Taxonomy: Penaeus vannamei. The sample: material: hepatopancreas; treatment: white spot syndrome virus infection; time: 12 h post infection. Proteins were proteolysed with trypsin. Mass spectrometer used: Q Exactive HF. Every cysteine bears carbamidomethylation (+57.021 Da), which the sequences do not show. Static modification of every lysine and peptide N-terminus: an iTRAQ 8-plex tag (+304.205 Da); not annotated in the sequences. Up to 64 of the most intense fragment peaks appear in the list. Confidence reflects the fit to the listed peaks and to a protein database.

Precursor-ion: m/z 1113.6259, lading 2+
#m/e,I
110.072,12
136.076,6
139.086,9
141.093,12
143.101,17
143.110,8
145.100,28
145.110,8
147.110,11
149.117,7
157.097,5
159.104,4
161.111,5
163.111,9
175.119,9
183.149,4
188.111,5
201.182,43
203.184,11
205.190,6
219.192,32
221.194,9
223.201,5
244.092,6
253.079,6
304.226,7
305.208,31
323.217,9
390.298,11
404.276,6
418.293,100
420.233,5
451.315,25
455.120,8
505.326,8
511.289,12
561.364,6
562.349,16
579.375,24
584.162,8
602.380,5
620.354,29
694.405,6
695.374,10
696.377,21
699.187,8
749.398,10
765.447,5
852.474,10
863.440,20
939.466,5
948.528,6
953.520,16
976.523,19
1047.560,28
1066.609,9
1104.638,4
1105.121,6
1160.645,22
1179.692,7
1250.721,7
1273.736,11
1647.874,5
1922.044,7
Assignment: LSDENLALITSADQK (secure)
Modifications: only the fixed ones | Elemental formula: C82[13C]14H164N24[15N]2O33 | Mass error: +0.4 ppm | Order not fixed by the main ion series: none
Peaks accounted for:
451.315	y1 +K
579.375	y2 +Q
694.405	y3 +D
765.447	y4 +A
852.474	y5 +S
953.520	y6 +T
1066.609	y7 +I
1179.692	y8 +L
1250.721	y9 +A
418.293	b1 +L
505.326	b2 +S
620.354	b3 +D
749.398	b4 +E
863.440	b5 +N
976.523	b6 +L
1047.560	b7 +A
1160.645	b8 +L
1273.736	b9 +I
1647.874	b13
561.364	y2-H2O
562.349	y2-NH3
390.298	a1
948.528	a6
1104.638	parent-H2O²⁺
1105.121	parent-NH3²⁺
244.092	internal EN